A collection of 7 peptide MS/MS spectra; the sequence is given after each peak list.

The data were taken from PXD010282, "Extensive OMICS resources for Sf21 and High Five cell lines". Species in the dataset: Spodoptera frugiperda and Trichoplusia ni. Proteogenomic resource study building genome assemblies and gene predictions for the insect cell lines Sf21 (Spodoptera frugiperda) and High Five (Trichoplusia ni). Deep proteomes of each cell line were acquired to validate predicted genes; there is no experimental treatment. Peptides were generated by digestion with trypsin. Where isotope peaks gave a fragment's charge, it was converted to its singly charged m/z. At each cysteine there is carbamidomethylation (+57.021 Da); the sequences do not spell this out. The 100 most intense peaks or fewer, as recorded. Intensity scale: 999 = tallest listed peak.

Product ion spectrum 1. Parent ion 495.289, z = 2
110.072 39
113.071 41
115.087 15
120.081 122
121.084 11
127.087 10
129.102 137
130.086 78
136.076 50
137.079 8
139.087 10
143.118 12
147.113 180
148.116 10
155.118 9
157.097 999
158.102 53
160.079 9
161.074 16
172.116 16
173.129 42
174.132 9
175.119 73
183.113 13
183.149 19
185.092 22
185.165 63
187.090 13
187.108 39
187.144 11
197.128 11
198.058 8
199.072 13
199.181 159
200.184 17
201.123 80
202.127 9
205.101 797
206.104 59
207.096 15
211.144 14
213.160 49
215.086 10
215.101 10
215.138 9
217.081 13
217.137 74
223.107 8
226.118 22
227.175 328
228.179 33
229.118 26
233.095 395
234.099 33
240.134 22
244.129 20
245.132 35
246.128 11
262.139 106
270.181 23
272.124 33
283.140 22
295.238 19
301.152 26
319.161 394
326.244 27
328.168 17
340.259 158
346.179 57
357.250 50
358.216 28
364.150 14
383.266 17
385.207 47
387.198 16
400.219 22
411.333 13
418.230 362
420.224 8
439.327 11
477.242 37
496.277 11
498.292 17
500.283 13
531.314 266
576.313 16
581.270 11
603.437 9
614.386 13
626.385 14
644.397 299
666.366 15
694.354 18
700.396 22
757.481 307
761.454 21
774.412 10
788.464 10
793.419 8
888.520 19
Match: TMILLVGDK, very high
Monoisotopic mass: 988.5627 Da; Explained intensity: 82%; Cleavages seen: 8 of 8; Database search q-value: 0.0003; Order not fixed by the main ion series: none
Marked peaks: 157.097: int(VG) | 205.101: a2 | 233.095: b2 | 319.161: y3 | 418.230: y4 | 227.175: int(IL) | 757.481: y7 | 644.397: y6 | 531.314: y5 | 147.113: y1 | 199.181: int(IL-CO) | 340.259: int(ILL) | 129.102: y1-H2O | 262.139: y2 | 130.086: y1-NH3 | 217.137: int(MI-CO) | 185.165: int(LV-CO) | 206.104: a2 isotope | 346.179: b3 | 158.102: int(VG) isotope | 213.160: int(LV) | 385.207: int(LVGD) | 245.132: int(MI) | 228.179: int(IL) isotope | 234.099: b2 isotope | 272.124: int(VGD) | 358.216: int(MIL) | 326.244: int(LLV) | 301.152: y3-H2O | 270.181: int(LVG) | 400.219: y4-H2O | 244.129: y2-H2O | 888.520: y8 | 200.184: int(IL-CO) isotope | 328.168: b3-H2O | 383.266: int(LLVG) | 626.385: y6-H2O | 439.327: int(ILLV) | 215.086: b2-H2O | 148.116: y1 isotope

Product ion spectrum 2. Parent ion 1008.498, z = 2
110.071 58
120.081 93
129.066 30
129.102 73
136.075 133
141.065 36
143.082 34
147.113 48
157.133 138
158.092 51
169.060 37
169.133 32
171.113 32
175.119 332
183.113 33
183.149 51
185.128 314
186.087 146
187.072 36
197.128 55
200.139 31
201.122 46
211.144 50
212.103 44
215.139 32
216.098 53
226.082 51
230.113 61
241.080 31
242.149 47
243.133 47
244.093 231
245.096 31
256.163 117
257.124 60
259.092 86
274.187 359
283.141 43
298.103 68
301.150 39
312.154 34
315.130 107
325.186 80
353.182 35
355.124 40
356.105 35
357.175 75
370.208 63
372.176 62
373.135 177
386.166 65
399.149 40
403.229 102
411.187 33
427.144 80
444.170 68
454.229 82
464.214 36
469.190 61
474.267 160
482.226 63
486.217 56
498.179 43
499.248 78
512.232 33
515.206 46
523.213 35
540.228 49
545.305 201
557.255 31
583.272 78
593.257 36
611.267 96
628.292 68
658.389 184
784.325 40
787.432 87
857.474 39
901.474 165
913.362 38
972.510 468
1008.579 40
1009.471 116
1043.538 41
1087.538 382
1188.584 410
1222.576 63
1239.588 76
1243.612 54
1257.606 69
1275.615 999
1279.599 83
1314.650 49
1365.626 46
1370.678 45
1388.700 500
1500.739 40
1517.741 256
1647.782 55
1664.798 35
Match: LAANEELSTDANELAAEVR, very high
Monoisotopic mass: 2014.9807 Da; Explained intensity: 73%; Cleavages seen: 17 of 18; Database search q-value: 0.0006; Order not fixed by the main ion series: L1-A2
Marked peaks: 1275.615: y12 | 1388.700: y13 | 972.510: y9 | 1188.584: y11 | 1087.538: y10 | 274.187: y2 | 175.119: y1 | 185.128: b2 | 1517.741: y14 | 244.093: int(NE) | 545.305: y5 | 658.389: y6 | 373.135: int(NEE) | 901.474: y8 | 474.267: y4 | 186.087: int(AN) | 157.133: a2 | 256.163: b3 | 315.130: int(ANE) | 403.229: y3 | 611.267: b6-NH3 | 787.432: y7 | 259.092: int(EE) | 499.248: b5 | 357.175: int(NEL) | 1257.606: y12-H2O | 628.292: b6 | 444.170: int(ANEE) | 386.166: int(AANE) | 482.226: b5-NH3 | 370.208: b4 | 372.176: int(EEL) | 257.124: int(AAN) | 486.217: int(NEEL) | 216.098: int(NE-CO) | 226.082: int(NE-H2O) | 158.092: y1-NH3 | 243.133: int(EL) | 201.122: int(LS) | 1370.678: y13-H2O | 355.124: int(NEE-H2O) | 187.072: int(DA) | 353.182: b4-NH3 | 143.082: int(AA) | 183.113: int(LS-H2O) | 215.139: int(EL-CO) | 241.080: int(EE-H2O) | 245.096: int(NE) isotope

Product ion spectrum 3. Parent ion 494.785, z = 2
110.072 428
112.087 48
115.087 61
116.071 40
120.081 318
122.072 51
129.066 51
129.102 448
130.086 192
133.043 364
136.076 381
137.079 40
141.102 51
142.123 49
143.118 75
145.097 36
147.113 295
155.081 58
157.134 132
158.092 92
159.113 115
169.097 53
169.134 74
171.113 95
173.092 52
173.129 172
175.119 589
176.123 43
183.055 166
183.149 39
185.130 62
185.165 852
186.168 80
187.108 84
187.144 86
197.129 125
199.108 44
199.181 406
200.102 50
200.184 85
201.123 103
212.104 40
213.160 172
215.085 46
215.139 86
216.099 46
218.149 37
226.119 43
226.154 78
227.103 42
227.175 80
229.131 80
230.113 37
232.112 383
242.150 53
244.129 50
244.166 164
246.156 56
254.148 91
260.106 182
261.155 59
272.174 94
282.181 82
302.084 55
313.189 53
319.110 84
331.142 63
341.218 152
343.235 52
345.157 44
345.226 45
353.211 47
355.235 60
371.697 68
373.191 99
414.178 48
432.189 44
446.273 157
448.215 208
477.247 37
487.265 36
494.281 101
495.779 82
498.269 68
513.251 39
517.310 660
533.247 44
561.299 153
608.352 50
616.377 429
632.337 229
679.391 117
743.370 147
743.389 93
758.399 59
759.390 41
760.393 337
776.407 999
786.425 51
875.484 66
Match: LVCVATVAR, very high
Monoisotopic mass: 987.5535 Da; Explained intensity: 37%; Cleavages seen: 8 of 8; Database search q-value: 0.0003; Order not fixed by the main ion series: none
Marked peaks: 776.407: y7 | 185.165: a2 | 517.310: y5 | 175.119: y1 | 616.377: y6 | 133.043: Imm-C(cam) | 213.160: b2 | 446.273: y4 | 373.191: b3 | 158.092: y1-NH3 | 186.168: a2 isotope | 229.131: y2-NH3 | 875.484: y8 | 331.142: int(CVA) | 758.399: y7-H2O | 246.156: y2 | 112.087: Imm-R-NH3 | 345.226: y3 | 432.189: int(CVAT) | 176.123: y1 isotope | 759.390: y7-NH3

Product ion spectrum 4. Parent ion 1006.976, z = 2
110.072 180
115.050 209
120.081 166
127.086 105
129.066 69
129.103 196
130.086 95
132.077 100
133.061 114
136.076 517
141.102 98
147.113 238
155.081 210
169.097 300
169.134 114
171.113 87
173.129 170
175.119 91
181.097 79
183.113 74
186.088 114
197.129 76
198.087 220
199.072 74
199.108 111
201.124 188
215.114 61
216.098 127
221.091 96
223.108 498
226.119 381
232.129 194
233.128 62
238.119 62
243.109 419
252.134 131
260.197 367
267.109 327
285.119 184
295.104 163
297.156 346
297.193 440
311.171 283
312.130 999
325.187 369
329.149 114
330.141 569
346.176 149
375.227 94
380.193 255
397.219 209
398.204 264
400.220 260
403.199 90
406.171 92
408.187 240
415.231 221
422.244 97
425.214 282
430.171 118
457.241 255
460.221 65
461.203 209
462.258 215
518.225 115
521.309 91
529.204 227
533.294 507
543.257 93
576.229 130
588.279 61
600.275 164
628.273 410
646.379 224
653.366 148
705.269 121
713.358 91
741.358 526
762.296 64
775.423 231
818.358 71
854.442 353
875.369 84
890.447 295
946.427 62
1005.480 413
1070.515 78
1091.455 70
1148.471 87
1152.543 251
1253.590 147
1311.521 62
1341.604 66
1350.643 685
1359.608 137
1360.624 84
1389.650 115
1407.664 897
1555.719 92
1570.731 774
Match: GGQSIYGPTFDDEIASDLK, very high
Monoisotopic mass: 2011.9375 Da; Explained intensity: 51%; Cleavages seen: 16 of 18; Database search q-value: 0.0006; Order not fixed by the main ion series: F10-D11
Marked peaks: 312.130: b4-H2O | 1407.664: y13 | 1570.731: y14 | 1350.643: y12 | 330.141: b4 | 136.076: Imm-Y | 533.294: y5 | 243.109: b3 | 260.197: y2 | 890.447: y8 | 425.214: b5-H2O | 1152.543: y10 | 147.113: y1 | 775.423: y7 | 646.379: y6 | 198.087: int(QS-H2O) | 462.258: y4 | 155.081: int(GP) | 461.203: int(PTFD) | 115.050: b2 | 129.103: y1-H2O | 201.124: int(SI) | 173.129: int(SI-CO) | 120.081: Imm-F | 346.176: int(PTF) | 1253.590: y11 | 576.229: int(PTFDD) | 216.098: int(QS) | 705.269: int(PTFDDE) | 1389.650: y13-H2O | 186.088: int(GQ) | 199.108: int(PT) | 127.086: int(GP-CO) | 221.091: int(YG) | 130.086: y1-NH3 | 375.227: y3 | 403.199: int(GPTF) | 171.113: int(PT-CO) | 181.097: int(PT-H2O) | 183.113: int(SI-H2O) | 215.114: a3 | 588.279: b6-H2O

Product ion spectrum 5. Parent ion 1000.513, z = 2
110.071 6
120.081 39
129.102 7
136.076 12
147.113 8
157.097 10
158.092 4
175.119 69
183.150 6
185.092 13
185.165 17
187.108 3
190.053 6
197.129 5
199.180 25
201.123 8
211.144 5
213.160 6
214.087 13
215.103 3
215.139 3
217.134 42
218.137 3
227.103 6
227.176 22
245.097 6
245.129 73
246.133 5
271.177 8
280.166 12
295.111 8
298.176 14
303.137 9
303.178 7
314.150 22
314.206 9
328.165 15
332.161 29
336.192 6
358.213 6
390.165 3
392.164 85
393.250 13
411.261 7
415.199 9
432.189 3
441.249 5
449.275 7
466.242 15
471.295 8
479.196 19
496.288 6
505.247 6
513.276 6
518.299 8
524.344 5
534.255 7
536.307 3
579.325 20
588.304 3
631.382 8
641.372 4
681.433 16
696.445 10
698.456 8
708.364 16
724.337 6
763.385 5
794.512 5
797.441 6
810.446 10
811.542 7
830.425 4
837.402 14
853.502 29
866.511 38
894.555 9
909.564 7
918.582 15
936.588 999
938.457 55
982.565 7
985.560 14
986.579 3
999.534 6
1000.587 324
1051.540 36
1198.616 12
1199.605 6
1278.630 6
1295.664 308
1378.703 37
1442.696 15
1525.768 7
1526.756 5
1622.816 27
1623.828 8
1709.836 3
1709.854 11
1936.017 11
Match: LLSPFM(+15.99)PFLTEELYQR, very high
Monoisotopic mass: 1999.0125 Da; Explained intensity: 34%; Cleavages seen: 14 of 15; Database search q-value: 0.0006; Order not fixed by the main ion series: none
Marked peaks: 1295.664: y10 | 392.164: int(PFM(+15.99)) | 175.119: y1 | 938.457: y7 | 120.081: Imm-F | 1378.703: y11-CH4SO | 1051.540: y8 | 332.161: int(SPF) | 1622.816: y13-CH4SO | 199.180: a2 | 314.150: int(SPF-H2O) | 227.176: b2 | 579.325: y4 | 479.196: int(SPFM(+15.99)) | 708.364: y5 | 1442.696: y11 | 466.242: y3 | 298.176: int(LSP) | 837.402: y6 | 393.250: b4-H2O | 136.076: Imm-Y | 280.166: int(LSP-H2O) | 1198.616: y9 | 1709.854: y14-CH4SO | 314.206: b3 | 1623.828: y13-CH4SO isotope | 411.261: b4 | 534.255: int(ELYQ) | 1525.768: y12-CH4SO | 303.178: y2 | 505.247: int(M(+15.99)PFL) | 1278.630: y10-NH3 | 358.213: int(PFL) | 158.092: y1-NH3 | 588.304: int(PFLTE)

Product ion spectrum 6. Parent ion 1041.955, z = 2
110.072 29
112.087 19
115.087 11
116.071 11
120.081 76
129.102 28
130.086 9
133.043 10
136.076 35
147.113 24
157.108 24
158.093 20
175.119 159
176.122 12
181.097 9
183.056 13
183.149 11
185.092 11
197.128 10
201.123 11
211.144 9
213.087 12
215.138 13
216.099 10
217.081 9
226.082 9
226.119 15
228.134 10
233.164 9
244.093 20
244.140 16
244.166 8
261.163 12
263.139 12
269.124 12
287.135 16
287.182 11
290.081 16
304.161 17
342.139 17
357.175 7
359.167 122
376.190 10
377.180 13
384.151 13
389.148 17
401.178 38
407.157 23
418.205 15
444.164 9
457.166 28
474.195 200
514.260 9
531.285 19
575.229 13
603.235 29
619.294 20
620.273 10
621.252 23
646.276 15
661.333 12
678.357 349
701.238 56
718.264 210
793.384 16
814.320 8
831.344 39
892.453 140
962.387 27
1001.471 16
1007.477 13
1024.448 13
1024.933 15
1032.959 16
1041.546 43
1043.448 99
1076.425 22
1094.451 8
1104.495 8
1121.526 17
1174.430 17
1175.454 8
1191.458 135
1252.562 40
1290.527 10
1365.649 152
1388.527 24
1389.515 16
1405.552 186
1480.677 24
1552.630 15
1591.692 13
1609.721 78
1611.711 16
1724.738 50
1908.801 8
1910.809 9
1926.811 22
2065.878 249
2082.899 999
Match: RSDDEDIMNDVDFLNER, very high
Monoisotopic mass: 2081.8960 Da; Explained intensity: 78%; Cleavages seen: 16 of 16; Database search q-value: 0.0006; Order not fixed by the main ion series: none
Marked peaks: 2082.899: parent | 678.357: y5 | 718.264: b6 | 474.195: b4 | 1405.552: b12 | 175.119: y1 | 1365.649: y11 | 892.453: y7 | 1191.458: b10 | 359.167: b3 | 1609.721: y13 | 120.081: Imm-F | 701.238: b6-NH3 | 1724.738: y14 | 1252.562: y10 | 831.344: b7 | 401.178: y3-NH3 | 603.235: b5 | 457.166: b4-NH3 | 962.387: b8 | 1388.527: b12-NH3 | 1480.677: y12 | 157.108: y1-H2O | 1926.811: y16 | 1076.425: b9 | 244.093: int(NE) | 158.093: y1-NH3 | 531.285: y4 | 112.087: Imm-R-NH3 | 1174.430: b10-NH3 | 1121.526: y9 | 342.139: b3-NH3 | 304.161: y2 | 793.384: y6 | 244.140: b2 | 287.135: y2-NH3 | 1032.959: parent-H2O++ | 1552.630: b13 | 418.205: y3 | 1007.477: y8 | 1591.692: y13-H2O | 176.122: y1 isotope | 661.333: y5-NH3 | 228.134: int(LN) | 216.099: int(NE-CO) | 1290.527: b11 | 226.082: int(NE-H2O) | 514.260: y4-NH3 | 1908.801: b16 | 1104.495: y9-NH3 | 814.320: b7-NH3 | 357.175: int(LNE)

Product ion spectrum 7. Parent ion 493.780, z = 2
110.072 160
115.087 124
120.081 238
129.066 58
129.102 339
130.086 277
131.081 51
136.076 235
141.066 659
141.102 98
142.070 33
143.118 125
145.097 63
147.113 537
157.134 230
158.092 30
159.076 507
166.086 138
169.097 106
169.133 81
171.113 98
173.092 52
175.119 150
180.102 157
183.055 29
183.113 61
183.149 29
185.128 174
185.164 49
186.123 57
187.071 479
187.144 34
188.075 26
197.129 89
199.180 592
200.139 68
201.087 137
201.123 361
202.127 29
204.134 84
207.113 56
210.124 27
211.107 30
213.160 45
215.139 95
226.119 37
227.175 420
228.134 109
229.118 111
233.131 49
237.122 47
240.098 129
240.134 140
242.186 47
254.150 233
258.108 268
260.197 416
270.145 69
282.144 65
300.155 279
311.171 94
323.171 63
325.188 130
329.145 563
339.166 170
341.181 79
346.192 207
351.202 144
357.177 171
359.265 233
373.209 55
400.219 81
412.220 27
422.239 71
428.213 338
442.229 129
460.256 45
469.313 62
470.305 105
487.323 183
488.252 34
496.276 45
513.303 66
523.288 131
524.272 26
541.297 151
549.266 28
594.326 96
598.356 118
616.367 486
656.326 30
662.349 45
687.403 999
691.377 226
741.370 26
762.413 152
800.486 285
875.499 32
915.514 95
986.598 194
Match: ADLAEQVLK, very high
Monoisotopic mass: 985.5444 Da; Explained intensity: 43%; Cleavages seen: 8 of 8; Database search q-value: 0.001; Order not fixed by the main ion series: none
Marked peaks: 687.403: y6 | 329.145: int(AEQ) | 147.113: y1 | 159.076: a2 | 616.367: y5 | 187.071: b2 | 260.197: y2 | 129.102: y1-H2O | 428.213: int(AEQV) | 800.486: y7 | 300.155: b3 | 130.086: y1-NH3 | 359.265: y3 | 487.323: y4 | 357.177: int(EQV) | 339.166: int(EQV-H2O) | 442.229: int(LAEQ) | 598.356: y5-H2O | 915.514: y8 | 282.144: b3-H2O | 469.313: y4-H2O | 242.186: y2-H2O | 188.075: b2 isotope